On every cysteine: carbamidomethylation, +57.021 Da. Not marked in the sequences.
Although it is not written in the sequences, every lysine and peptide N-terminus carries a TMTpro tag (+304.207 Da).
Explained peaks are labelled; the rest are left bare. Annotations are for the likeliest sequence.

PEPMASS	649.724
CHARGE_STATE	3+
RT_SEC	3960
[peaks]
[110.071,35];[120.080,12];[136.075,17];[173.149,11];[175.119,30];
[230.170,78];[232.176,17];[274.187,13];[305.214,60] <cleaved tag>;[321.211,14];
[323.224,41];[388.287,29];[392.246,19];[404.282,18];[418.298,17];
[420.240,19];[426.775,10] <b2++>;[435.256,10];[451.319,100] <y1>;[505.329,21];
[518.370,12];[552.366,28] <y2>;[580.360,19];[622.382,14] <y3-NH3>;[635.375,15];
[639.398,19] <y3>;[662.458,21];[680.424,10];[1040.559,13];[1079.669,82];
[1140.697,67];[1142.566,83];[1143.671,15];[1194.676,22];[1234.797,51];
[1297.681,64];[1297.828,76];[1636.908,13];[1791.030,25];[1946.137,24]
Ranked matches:
1. KDLDDISTK: good, 85%
PTMs: only the fixed ones | Chemical formula: C67[13C]21H150N14[15N]6O27 | From protein: Acidic fibroblast growth factor intracellular-binding protein (Fibp, Q9JI19) | Observed mass: 1946.150 Da

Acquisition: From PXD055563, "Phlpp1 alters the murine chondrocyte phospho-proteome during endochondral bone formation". The sample was obtained from Mus musculus. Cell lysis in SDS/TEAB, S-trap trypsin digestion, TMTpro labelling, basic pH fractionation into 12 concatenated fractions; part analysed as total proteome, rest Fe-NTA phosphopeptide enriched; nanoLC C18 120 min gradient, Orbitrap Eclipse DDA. Digestion protease: trypsin.